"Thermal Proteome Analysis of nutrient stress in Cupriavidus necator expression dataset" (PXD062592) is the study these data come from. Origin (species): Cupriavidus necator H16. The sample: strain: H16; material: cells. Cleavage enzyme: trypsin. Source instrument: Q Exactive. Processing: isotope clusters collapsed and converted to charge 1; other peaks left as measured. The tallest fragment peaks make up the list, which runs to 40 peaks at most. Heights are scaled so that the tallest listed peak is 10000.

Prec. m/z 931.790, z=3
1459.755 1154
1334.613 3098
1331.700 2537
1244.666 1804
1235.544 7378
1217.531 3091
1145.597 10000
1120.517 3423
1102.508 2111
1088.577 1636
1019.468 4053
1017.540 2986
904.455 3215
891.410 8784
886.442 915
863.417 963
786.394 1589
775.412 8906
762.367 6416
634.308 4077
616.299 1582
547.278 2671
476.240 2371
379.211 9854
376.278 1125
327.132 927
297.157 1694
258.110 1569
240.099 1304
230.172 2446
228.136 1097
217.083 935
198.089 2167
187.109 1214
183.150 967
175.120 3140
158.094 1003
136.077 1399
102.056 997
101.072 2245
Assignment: (+229.16)-MDASQEQTDVQSVGALEPIADGFR
Estimated probability: 0.99
Elemental formula: C115[13C]4H190N31[15N]O43S; Calculated monoisotopic mass: 2792.3490 Da; Share of listed intensity explained: 92%; Bond coverage: 18 of 23; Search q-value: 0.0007; Source protein: Catalase-peroxidase (katG, Q0K815); Protein positions: 582-605; Protein's organism: Cupriavidus necator; Precursor neutral mass: 2792.348 Da
Labelled peaks: 101.07 Imm-Q | 102.06 Imm-E | 158.09 y1-NH3 | 175.12 y1 | 187.11 int(SV) | 217.08 int(TD) | 228.14 int(VQ) | 230.17 tag ion | 240.10 int(QE-H2O) | 258.11 int(QE) | 379.21 y3 | 476.24 b2 | 547.28 b3 | 616.30 b4-H2O | 634.31 b4 | 762.37 b5 | 775.41 y7 | 863.42 a6 | 886.44 y8-H2O | 891.41 b6 | 904.46 y8 | 1017.54 y9 | 1019.47 b7 | 1088.58 y10 | 1102.51 b8-H2O | 1120.52 b8 | 1145.60 y11 | 1217.53 b9-H2O | 1235.54 b9 | 1244.67 y12 | 1331.70 y13 | 1334.61 b10 | 1459.76 y14